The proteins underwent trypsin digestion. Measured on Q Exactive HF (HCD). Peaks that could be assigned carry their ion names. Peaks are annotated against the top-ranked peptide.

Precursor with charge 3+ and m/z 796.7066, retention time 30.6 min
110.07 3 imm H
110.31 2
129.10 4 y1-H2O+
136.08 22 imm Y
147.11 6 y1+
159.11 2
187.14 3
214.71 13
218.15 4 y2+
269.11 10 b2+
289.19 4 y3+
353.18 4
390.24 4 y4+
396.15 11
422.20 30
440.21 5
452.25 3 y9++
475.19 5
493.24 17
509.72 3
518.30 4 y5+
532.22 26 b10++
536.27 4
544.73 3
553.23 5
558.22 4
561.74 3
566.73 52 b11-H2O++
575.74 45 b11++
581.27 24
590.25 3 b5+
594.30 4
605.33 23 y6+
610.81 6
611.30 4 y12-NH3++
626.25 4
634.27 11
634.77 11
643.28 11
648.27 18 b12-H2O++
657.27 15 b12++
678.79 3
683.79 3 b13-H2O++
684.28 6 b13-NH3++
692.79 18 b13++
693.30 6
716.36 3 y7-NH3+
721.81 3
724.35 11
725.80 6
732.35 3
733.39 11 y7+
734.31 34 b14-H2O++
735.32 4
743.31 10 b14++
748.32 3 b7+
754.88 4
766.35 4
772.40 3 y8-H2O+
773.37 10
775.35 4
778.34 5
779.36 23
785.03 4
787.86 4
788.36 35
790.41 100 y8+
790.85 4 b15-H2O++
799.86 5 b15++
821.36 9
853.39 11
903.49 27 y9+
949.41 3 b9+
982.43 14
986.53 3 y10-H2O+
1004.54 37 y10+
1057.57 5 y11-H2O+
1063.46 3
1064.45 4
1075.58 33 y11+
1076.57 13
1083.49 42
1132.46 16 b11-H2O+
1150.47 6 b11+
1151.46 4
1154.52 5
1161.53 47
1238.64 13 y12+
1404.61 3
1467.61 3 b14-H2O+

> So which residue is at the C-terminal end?
Lysine [K].

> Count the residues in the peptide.
Peptide length = 23 residues.

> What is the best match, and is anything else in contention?
* MHSHPSASNNSYATLGQSQTAAK (99%)